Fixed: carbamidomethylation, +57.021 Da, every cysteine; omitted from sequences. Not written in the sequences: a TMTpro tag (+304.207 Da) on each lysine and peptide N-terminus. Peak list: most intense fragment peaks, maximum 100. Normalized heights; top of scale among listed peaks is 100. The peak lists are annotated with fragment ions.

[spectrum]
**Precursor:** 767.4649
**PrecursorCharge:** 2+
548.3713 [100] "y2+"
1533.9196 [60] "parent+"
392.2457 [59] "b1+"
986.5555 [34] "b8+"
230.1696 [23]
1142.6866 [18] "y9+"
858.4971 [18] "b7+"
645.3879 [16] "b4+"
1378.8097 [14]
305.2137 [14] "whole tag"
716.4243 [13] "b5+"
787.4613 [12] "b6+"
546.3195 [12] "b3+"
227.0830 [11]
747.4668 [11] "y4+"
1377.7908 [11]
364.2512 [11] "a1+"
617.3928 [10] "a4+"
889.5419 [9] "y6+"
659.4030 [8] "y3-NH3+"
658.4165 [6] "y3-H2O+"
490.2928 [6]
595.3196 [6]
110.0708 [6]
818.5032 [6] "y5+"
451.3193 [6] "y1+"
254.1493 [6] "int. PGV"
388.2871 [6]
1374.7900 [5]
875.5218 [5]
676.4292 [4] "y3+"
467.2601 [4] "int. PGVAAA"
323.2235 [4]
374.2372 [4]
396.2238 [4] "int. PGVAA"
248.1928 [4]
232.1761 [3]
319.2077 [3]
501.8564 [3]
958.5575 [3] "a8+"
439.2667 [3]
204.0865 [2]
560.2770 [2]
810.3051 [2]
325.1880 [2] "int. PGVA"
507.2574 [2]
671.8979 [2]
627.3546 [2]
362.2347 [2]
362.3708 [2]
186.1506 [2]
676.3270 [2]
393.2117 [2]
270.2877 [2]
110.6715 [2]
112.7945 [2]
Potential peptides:
  SPGVAAAQPK [confident, 99%]
PTMs: only the fixed ones
Chemical formula: C56[13C]14H118N14[15N]4O19
Theoretical neutral mass: 1532.9172 Da
Share of listed intensity explained: 75%
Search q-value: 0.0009
Taxon: Rattus norvegicus
Observed mass: 1532.915 Da
Order not shown by the fragments: P2-G3

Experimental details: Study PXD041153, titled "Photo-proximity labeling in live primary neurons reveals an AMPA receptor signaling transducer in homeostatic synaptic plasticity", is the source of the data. Species of origin: Rattus norvegicus. Conditions of this sample: material: primary neurons. Cleavage enzyme: trypsin. Which instrument? Orbitrap Exploris 480. Charge deconvolution was applied to those fragments whose charge was readable.